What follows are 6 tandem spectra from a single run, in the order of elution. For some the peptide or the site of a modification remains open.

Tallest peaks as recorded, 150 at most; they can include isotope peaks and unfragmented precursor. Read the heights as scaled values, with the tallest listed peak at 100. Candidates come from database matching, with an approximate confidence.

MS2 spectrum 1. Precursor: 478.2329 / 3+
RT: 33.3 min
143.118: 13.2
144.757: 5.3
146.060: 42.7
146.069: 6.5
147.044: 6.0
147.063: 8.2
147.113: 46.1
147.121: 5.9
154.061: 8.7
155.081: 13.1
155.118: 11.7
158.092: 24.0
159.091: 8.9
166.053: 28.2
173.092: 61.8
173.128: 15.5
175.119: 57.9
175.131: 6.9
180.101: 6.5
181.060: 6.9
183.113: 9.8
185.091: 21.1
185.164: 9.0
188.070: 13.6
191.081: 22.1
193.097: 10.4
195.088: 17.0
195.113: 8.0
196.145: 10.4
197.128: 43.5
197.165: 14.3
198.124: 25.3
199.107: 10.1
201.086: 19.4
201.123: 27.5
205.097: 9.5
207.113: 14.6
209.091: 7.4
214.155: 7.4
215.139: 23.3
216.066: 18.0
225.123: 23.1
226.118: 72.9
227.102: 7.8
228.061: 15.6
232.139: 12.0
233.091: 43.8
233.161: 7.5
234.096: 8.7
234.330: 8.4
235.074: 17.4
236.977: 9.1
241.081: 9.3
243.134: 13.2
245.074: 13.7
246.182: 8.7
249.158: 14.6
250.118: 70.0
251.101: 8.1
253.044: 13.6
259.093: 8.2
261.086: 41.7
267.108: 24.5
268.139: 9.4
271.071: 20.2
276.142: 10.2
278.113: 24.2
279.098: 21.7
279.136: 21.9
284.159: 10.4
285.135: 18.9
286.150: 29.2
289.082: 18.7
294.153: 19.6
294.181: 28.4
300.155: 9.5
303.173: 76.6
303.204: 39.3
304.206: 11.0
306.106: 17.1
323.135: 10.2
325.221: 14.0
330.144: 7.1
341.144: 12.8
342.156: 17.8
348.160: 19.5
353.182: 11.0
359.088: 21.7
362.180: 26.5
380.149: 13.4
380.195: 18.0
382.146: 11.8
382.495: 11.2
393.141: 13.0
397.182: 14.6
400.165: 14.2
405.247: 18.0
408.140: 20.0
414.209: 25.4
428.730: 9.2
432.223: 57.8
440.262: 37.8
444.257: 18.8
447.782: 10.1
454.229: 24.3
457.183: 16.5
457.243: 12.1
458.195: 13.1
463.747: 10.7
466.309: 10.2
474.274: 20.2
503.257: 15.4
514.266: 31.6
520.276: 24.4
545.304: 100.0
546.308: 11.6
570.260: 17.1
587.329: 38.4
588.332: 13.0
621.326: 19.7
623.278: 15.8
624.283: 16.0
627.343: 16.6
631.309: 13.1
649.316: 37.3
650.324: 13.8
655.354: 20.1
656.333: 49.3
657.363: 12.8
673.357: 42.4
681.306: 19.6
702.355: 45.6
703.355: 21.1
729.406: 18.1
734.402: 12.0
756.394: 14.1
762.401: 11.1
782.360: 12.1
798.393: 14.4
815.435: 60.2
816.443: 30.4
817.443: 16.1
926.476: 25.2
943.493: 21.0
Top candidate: NYDPQIDFHGVK
Confidence in the match: 0.99
Molecular formula: C65H93N17O20 | Bonds covered: 10 of 11 | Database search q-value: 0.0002 | Neutral mass: 1431.677 Da | Termini: one end was not made by the enzyme | Residues whose order the peaks leave open: N1-Y2
Labelled peaks:
  147.113 y1
  246.182 y2
  303.204 y3
  440.262 y4
  587.329 y5
  702.355 y6
  815.435 y7
  943.493 y8
  278.113 b2
  393.141 b3
  926.476 y8-NH3
  463.747 y8-NH3^2
  261.086 b2-NH3
  250.118 a2
  304.206 y3+i
  588.332 y5+i
  703.355 y6+i
  816.443 y7+i
  817.443 y7+2i

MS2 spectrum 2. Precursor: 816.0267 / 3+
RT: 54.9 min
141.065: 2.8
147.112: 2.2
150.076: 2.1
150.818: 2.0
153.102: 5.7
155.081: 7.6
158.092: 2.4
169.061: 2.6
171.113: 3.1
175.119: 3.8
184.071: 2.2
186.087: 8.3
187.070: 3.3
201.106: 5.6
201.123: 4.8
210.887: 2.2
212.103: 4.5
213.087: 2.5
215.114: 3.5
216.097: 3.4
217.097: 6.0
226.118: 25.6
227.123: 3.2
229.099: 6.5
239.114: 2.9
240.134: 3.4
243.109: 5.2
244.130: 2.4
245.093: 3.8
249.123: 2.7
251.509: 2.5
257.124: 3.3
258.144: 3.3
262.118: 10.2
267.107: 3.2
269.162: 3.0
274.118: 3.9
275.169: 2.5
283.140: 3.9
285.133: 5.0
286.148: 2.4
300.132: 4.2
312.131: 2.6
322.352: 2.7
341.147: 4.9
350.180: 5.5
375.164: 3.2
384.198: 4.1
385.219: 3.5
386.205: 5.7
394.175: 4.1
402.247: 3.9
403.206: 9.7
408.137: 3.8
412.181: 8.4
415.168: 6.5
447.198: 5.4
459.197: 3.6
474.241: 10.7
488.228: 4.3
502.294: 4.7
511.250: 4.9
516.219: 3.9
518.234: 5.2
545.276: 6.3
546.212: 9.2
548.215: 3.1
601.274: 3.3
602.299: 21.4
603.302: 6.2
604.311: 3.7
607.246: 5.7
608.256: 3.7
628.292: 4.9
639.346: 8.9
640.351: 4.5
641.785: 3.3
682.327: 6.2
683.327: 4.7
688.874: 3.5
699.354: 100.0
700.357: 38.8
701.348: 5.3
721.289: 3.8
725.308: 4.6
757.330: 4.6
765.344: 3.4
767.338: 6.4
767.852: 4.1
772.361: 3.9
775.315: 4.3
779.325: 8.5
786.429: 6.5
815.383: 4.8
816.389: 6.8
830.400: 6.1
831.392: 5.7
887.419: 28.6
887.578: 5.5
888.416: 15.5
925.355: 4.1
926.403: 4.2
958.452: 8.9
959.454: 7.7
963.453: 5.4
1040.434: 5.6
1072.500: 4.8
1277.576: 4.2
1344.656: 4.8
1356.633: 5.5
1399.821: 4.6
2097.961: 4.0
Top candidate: GGFGGGMGGAYGAAGGFNAGMPGAAGGGGR selected as M+2
Confidence in the match: 0.90
Molecular formula: C102H150N34O33S2 | Bonds covered: 12 of 29 | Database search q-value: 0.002 | Neutral mass: 2445.058 Da (M+2 peak) | Residues whose order the peaks leave open: G1-F3, G4-A13, A14-F17
Labelled peaks:
  175.119 y1
  403.206 y5
  474.241 y6
  545.276 y7
  602.299 y8
  699.354 y9
  350.180 y9^2
  830.400 y10
  887.419 y11
  958.452 y12
  1072.500 y13
  262.118 b3
  1040.434 b13
  158.092 y1-NH3
  215.114 y2-NH3
  682.327 y9-NH3
  415.168 b6-H2O
  546.212 b7-H2O
  155.081 PG internal
  186.087 NA internal
  201.106 MP-CO internal
  226.118 PGA internal
  229.099 MP internal
  243.109 NAG internal
  257.124 GAAG internal
  227.123 PGA internal+i
  603.302 y8+i
  683.327 y9-NH3+i
  700.357 y9+i
  888.416 y11+i
  959.454 y12+i

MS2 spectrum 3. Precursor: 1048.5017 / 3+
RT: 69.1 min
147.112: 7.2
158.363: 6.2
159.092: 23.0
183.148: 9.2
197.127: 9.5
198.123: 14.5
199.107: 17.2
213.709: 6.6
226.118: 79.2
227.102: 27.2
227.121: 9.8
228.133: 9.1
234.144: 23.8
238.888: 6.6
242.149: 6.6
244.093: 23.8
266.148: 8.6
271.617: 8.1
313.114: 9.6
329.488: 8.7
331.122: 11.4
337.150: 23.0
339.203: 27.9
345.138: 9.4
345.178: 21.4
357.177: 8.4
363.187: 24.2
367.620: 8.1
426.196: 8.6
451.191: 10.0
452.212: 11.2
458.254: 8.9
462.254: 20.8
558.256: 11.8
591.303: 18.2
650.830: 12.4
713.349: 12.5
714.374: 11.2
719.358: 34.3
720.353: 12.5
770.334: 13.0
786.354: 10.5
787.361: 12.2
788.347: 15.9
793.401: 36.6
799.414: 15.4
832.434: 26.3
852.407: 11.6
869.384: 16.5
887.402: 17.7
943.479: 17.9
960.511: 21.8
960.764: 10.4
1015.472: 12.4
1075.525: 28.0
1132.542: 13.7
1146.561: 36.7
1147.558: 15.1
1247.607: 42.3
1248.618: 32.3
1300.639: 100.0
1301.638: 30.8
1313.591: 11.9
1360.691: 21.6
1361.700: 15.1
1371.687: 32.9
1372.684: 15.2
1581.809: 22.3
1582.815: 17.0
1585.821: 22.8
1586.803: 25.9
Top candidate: TDLGGTDQVQWEPEPQLTADQIQEVESK selected as M+2
Confidence in the match: 0.99
Molecular formula: C134H209N35O52 | Bonds covered: 16 of 27 | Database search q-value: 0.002 | Neutral mass: 3142.483 Da (M+2 peak) | Residues whose order the peaks leave open: T1-Q8, W11-E14, P15-Q16
Labelled peaks:
  147.112 y1
  234.144 y2
  363.187 y3
  462.254 y4
  591.303 y5
  719.358 y6
  832.434 y7
  960.511 y8
  1075.525 y9
  1146.561 y10
  1247.607 y11
  1360.691 y12
  1585.821 y14
  793.401 y14^2
  788.347 b8
  887.402 b9
  1015.472 b10
  345.178 y3-H2O
  943.479 y8-NH3
  426.196 b5-H2O
  770.334 b8-H2O
  869.384 b9-H2O
  198.123 PQ-CO internal
  199.107 EP-CO internal
  226.118 PQ internal
  227.102 EP internal
  228.133 QV internal
  242.149 QL internal
  244.093 DQ internal
  331.122 GGTD internal
  339.203 PQL internal
  345.138 TDQ internal
  357.177 DQI internal
  452.212 PEPQ internal
  159.092 imm(W)
  227.121 PQ internal+i
  1147.558 y10+i
  1248.618 y11+i
  1361.700 y12+i

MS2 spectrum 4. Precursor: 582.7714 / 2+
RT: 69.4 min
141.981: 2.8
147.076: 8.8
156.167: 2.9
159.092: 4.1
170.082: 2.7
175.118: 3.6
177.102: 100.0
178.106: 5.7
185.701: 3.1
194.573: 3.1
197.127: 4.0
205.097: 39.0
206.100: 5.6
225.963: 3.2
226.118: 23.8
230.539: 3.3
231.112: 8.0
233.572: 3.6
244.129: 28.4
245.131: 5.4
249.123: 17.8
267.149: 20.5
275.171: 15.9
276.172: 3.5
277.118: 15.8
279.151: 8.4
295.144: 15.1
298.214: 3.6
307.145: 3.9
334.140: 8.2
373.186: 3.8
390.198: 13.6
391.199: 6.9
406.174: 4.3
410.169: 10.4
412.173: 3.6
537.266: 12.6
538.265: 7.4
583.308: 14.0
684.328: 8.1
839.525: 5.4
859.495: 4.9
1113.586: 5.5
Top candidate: GFEFFFDKQ
Confidence in the match: 0.99
Molecular formula: C58H73N11O15 | Bonds covered: 7 of 8 | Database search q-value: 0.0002 | Neutral mass: 1163.528 Da | Termini: one end was not made by the enzyme | Residues whose order the peaks leave open: G1-F2
Labelled peaks:
  147.076 y1
  275.171 y2
  390.198 y3
  537.266 y4
  684.328 y5
  205.097 b2
  334.140 b3
  177.102 a2
  244.129 DK internal
  249.123 FE-CO internal
  267.149 FF-CO internal
  277.118 FE internal
  295.144 FF internal
  391.199 FDK internal
  410.169 FFD internal
  538.265 FFDK internal
  178.106 a2+i
  206.100 b2+i
  245.131 DK internal+i
  276.172 y2+i

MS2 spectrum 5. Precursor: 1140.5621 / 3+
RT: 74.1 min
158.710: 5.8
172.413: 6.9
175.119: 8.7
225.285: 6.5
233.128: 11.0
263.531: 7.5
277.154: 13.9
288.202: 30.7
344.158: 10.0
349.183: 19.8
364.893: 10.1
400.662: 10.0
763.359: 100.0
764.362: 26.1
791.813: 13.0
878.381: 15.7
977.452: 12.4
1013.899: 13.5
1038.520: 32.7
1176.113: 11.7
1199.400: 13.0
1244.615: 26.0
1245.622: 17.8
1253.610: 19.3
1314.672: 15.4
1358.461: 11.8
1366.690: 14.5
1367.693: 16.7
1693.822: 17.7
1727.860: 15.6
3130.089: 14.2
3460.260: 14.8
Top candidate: TDILLEDHSTGALFAAAPYTSPAVVDPTTDSSR selected as M+1
Confidence in the match: 0.90
Molecular formula: C149H232N38O54 | Bonds covered: 8 of 32 | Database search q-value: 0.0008 | Neutral mass: 3418.664 Da (M+1 peak) | Residues whose order the peaks leave open: T1-A12, F14-S21, P22-V24, P27-D30
Labelled peaks:
  175.119 y1
  349.183 y3
  763.359 y7
  878.381 y8
  977.452 y9
  1244.615 y12
  1253.610 b12
  1366.690 b13
  764.362 y7+i
  1245.622 y12+i
  1367.693 b13+i

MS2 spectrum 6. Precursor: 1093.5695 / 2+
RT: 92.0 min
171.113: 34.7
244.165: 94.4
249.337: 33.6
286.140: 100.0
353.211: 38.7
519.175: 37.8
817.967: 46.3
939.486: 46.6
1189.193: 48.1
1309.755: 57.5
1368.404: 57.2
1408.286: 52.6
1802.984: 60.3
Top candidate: LGDIDLGLAQTVGEMVGGDVPK selected as M+2
Confidence in the match: 0.30
Neutral mass: 2185.124 Da (M+2 peak)
Labelled peaks:
  244.165 y2
  171.113 b2
  286.140 b3

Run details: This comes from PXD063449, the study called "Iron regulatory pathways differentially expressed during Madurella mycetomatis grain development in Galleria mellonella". Sampled organism(s): Madurella mycetomatis. Sample details: strain: MM55; material: mycelia; treatment: iron limitation; time: 7 days; medium: iron-deplete yeast nitrogen base with glucose and glutamine, pH 6.5; extract: SDS lysate, FASP tryptic digest. The protein sample was treated with trypsin for digestion. The instrument was Q Exactive, and the fragmentation method was HCD.